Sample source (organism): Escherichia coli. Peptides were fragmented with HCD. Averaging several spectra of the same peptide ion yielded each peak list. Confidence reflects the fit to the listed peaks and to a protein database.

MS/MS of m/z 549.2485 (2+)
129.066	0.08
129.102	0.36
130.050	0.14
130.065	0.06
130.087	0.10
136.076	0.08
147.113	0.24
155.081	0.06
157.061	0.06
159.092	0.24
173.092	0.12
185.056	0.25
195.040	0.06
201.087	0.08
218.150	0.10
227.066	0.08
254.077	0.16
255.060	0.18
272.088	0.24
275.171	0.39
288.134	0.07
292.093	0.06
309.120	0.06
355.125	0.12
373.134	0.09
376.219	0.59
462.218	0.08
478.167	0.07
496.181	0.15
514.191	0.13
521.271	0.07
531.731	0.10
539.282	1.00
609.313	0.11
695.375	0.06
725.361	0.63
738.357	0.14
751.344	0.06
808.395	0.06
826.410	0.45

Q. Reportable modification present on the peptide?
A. Yes: acetylation on the N-terminus.

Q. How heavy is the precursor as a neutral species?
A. With 1.00728 as the proton mass, (m/z − 1.00728) × 2 = 1096.482 Da.

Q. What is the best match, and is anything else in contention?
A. [+42.0106]-DNTWYTGAK (0.99)

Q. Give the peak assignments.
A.
129.066  int(GA)
129.102  y1-H2O
130.050  a1
130.087  y1-NH3
136.076  imm. Y
147.113  y1
159.092  imm. W
218.150  y2
254.077  b2-H2O
255.060  b2-NH3
272.088  b2
275.171  y3
288.134  int(TW)
355.125  b3-H2O
373.134  b3
376.219  y4
462.218  y8-NH3++
521.271  y5-H2O
539.282  y5
725.361  y6
808.395  y7-H2O
826.410  y7

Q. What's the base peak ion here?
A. Peak at m/z 539.282, assigned y5: the last 5 residues (YTGAK), charge 1+.

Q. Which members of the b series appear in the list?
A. b2 and b3.

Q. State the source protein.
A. Outer membrane protein A (ompA, P0A910), residues 25 to 33.